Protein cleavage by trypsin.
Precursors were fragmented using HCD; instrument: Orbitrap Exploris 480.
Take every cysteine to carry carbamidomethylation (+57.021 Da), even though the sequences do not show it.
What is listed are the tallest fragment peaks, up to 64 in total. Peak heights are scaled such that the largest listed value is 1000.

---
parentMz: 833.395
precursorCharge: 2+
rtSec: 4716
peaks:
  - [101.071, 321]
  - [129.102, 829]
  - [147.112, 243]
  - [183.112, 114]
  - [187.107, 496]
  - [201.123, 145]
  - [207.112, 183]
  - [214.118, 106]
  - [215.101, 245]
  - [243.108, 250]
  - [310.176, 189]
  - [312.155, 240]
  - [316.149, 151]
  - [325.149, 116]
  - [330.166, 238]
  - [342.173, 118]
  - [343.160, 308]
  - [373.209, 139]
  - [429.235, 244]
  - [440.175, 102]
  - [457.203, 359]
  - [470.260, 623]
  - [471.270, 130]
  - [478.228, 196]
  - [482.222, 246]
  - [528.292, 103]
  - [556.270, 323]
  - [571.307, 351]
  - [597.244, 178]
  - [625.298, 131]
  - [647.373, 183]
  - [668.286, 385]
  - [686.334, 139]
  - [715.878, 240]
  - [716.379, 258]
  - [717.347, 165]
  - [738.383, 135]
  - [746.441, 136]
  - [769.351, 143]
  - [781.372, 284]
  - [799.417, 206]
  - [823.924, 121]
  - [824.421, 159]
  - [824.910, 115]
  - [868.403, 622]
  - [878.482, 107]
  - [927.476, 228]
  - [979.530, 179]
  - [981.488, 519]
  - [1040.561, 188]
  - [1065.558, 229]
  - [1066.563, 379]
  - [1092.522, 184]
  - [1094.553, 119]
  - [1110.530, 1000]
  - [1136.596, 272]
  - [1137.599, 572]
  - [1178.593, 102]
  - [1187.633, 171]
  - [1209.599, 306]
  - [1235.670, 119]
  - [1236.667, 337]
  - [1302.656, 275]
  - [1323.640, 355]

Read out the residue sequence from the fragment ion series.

In neutral form, the 2+ precursor at m/z 833.395 has a mass of 1664.775 Da.

The y ladder begins at 19.018 (water plus a proton) and is read from the C-terminus:
y1 147.112: +128.094 = K
y2 310.176: +163.064 = Y
y4 482.222: +172.046 = a mass that would fit D + G
y5 597.244: +115.022 = D
y6 668.286: +71.042 = A
y7 781.372: +113.086 = L/I
y8 868.403: +87.031 = S
y9 981.488: +113.085 = L/I
y10 1110.530: +129.042 = E
y11 1209.599: +99.069 = V
y12 1323.640: +114.041 = N
Remainder from the last y ion to MH+: 342.14 = an unread stretch

For the b series, read from the N-terminus and start from a proton (1.007):
b2 215.101: +214.094 = a mass that would fit D + V
b3 343.160: +128.059 = Q
b4 457.203: +114.043 = N
b5 556.270: +99.067 = V

The steps fix <214.094>QNVELSLAD<172.046>YK, where a mass stands for residues that they leave open. L stands for leucine or isoleucine, which have the same mass.

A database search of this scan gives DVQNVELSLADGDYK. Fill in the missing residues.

DV accounts for the 214.094 gap (calc. 214.095).
GD accounts for the 172.046 gap (calc. 172.048).
The whole peptide comes to 1664.789 Da, against 1664.775 measured.

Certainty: high, 90%
Interpreted peaks: 1110.53: y10, 129.10: y1-H2O, 868.40: y8, 981.49: y9, 187.11: a2, 668.29: y6, 457.20: b4, 1323.64: y12, 556.27: b5, 101.07: imm. Q, 343.16: b3, 1209.60: y11, 781.37: y7, 243.11: internal-QN, 482.22: y4, 215.10: b2, 147.11: y1, 310.18: y2, 1092.52: y10-H2O, 597.24: y5, 717.35: y13-H2O^2, 325.15: b3-H2O, 214.12: internal-NV, 440.18: b4-NH3
Likely also present: LSEVVASTMVGGATLTK, charge 2, m/z 832.45; its peaks: 201.12: b2, 330.17: b3, 429.24: b4, 647.37: y7, 746.44: y8, 1065.56: y11, 1136.60: y12, 1235.67: y13